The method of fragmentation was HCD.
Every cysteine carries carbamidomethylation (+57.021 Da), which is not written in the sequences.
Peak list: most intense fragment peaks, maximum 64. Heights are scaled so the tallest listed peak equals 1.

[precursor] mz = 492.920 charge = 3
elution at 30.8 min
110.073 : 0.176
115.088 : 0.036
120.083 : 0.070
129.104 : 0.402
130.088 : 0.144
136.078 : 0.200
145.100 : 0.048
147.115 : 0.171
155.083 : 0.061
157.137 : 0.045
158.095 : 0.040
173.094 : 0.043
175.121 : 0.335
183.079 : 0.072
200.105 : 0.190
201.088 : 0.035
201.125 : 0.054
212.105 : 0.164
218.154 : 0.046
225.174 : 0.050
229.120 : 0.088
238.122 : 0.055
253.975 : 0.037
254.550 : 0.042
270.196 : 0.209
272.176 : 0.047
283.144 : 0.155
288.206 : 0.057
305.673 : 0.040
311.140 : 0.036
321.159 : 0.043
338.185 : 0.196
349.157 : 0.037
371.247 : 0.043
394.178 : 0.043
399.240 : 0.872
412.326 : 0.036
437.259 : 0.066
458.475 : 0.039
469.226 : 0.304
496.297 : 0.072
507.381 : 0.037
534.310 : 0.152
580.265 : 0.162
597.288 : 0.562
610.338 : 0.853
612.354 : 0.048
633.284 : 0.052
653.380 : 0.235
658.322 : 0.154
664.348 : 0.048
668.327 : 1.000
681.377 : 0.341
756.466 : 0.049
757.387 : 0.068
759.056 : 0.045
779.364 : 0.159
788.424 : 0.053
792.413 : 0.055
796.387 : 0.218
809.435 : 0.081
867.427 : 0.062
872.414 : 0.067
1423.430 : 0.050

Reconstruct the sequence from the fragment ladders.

The 3+ precursor at m/z 492.920 corresponds to a neutral mass of 1475.738 Da.

Series: y; read from: C-terminus; start: water plus a proton (19.018):
y1 175.121: +156.103 = R
y2 338.185: +163.064 = Y
y3 469.226: +131.041 = M
y4 597.288: +128.062 = Q
y5 668.327: +71.039 = A
y6 796.387: +128.060 = Q
y7 867.427: +71.040 = A
How far from the last y ion to MH+? 609.32 = residues not identified by this step

b ions: N-terminus first, starting mass one proton (1.007):
b2 270.196: +269.189 = a gap, perhaps L/I + R
b3 399.240: +129.044 = E
b4 496.297: +97.057 = P
b5 610.338: +114.041 = N
b6 681.377: +71.039 = A
b7 809.435: +128.058 = Q

These singly charged ions give only part of the sequence: (269.189 Da)EPNAQAQMYR.

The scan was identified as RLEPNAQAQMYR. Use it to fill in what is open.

RL weighs 269.185, for the gap of 269.189.
Its calculated mass is 1475.730 Da, and the precursor gives 1475.738.

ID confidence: confident
Annotated peaks:
668.327 → y5
399.240 → b3
610.338 → b5
597.288 → y4
681.377 → b6
175.121 → y1
469.226 → y3
653.380 → a6
796.387 → y6
270.196 → b2
136.078 → imm. Y
338.185 → y2
200.105 → internal AQ
212.105 → internal PN
580.265 → y4-NH3
779.364 → y6-NH3
283.144 → internal PNA
809.435 → b7
496.297 → b4
867.427 → y7
792.413 → b7-NH3
664.348 → b6-NH3
321.159 → y2-NH3
371.247 → a3
305.673 → b5++
158.095 → y1-NH3